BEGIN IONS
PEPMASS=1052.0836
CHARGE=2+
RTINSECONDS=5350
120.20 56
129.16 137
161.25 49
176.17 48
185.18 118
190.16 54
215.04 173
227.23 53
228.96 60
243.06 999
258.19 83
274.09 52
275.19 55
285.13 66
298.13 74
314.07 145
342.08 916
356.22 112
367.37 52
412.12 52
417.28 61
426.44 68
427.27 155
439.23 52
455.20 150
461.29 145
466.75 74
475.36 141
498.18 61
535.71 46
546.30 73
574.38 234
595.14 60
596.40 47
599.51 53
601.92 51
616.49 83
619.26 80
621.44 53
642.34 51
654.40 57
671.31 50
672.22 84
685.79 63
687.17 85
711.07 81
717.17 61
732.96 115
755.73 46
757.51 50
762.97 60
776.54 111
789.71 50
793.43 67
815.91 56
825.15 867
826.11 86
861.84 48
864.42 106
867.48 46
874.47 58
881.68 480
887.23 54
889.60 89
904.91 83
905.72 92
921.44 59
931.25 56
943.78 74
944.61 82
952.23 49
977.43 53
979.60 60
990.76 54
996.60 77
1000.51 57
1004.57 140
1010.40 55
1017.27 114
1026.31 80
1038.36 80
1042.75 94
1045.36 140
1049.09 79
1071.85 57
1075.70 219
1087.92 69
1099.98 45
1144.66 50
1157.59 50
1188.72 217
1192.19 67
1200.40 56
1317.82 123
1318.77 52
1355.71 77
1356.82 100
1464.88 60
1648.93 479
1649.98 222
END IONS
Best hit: LEVLPSFELADLSDVSIKK
Confidence in the match: 0.99
Monoisotopic mass: 2102.1511 Da | Mass error: +0.7 ppm | Explained intensity: 57% | Bond coverage: 13 of 18 | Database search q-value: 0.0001 | Protein: Trigger factor (tig, A9W5F4) | Protein positions: 119-137 | Species: Methylorubrum extorquens | Order taken from the database: L1-E2, P5-S6, S13-D14, S16-I17
Assigned peaks: immonium F at 120.20, y1-H2O at 129.16, a2 at 215.04, b2 at 243.06, y2-NH3 at 258.19, y2 at 275.19, a3 at 314.07, b3 at 342.08, a4 at 427.27, b4 at 455.20, y4 at 475.36, y5 at 574.38, b6-H2O at 621.44, y13^2 at 732.96, y7 at 776.54, y15^2 at 825.15, y16^2 at 881.68, y8 at 889.60, y17^2 at 931.25, y9 at 1004.57, y10 at 1075.70, y11 at 1188.72, y12 at 1317.82, y12 M+1 at 1318.77, y13 at 1464.88, y15 at 1648.93, y15 M+1 at 1649.98

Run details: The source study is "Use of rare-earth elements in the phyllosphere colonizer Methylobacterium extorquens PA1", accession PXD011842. The sample under study is from Methylorubrum extorquens PA1. The protease used was trypsin. The instrument was Orbitrap Fusion, and the fragmentation method was HCD. Fragment m/z values are accurate only to about 0.5.